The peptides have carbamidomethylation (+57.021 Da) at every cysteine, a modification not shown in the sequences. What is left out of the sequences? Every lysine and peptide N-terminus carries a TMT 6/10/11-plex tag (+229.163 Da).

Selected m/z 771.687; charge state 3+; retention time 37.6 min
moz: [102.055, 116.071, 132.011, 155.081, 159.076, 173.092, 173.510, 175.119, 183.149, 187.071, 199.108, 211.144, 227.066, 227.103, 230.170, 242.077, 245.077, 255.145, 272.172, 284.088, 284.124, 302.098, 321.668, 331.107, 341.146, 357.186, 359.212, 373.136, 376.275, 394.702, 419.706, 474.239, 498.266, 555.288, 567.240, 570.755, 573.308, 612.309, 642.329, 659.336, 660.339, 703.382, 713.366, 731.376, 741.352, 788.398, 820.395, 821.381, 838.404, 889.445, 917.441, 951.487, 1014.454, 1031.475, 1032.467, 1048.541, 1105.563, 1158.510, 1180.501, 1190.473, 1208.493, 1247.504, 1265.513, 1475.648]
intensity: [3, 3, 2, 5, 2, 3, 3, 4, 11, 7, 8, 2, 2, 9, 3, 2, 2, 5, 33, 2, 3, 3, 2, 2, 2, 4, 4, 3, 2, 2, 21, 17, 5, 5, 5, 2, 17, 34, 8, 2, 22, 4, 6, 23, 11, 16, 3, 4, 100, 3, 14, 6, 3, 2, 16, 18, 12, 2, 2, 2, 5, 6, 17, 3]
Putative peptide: unidentified

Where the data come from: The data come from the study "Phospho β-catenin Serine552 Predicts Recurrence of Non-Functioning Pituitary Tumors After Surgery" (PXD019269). The sample originates from Homo sapiens. Sample details: material: pituitary tumour tissue; clinical group: non-functioning pituitary tumour; extract: TiO2 phosphopeptide enrichment; tmt channels: non-invasive/non-recurrent (126), invasive (127, 129), recurrent (130); fraction: bRPLC fraction 7. Digestion enzyme: trypsin. The instrument in this experiment was LTQ Orbitrap; ions were fragmented by HCD.